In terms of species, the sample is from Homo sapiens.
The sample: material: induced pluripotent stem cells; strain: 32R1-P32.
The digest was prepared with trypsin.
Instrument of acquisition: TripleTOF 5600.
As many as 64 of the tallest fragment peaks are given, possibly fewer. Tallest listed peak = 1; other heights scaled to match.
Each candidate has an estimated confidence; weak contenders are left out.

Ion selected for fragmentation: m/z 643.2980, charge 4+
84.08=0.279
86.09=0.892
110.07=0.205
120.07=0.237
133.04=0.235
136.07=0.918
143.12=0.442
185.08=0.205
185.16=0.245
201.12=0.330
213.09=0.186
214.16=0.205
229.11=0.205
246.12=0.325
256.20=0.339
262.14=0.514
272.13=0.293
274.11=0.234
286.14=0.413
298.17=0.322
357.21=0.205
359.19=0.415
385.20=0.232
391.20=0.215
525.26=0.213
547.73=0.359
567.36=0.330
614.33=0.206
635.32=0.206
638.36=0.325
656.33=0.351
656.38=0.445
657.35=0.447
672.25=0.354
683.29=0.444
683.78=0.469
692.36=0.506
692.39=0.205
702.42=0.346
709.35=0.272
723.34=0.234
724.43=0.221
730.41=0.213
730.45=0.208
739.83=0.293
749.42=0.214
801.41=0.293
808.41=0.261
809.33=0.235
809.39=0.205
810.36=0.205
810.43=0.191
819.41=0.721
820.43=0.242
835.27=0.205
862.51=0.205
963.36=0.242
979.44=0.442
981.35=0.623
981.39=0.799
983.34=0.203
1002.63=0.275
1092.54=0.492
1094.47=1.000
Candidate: KETPSLYC[Carbamidomethyl]LLGDVLGDHSC[Carbamidomethyl]YDK (high, 90%)
Modifications: carbamidomethylation on C8 and carbamidomethylation on C19
Error: -7.8 ppm
Protein: Tetratricopeptide repeat protein 27 (TTC27, Q6P3X3)
Protein positions: 496-517
Taxon: Homo sapiens
Observed mass: 2569.163 Da
Order taken from the database: K1-Y7, G11-V13, G15-D16, H17-Y20, D21-K22
Matched peaks:
1094.47  y(9)
136.07  immonium Y
86.09  immonium L/I
981.39  y(8)
819.41  b(7)
262.14  y(2)
1092.54  b(9)
683.29  y(12)^2
979.44  b(8)
286.14  internal-TPS
547.73  y(9)^2
739.83  y(13)^2
801.41  b(7)-H2O
84.08  immonium K-NH3
963.36  y(8)-H2O
133.04  immonium C(cam)
809.33  y(6)
525.26  b(5)-H2O
110.07  immonium H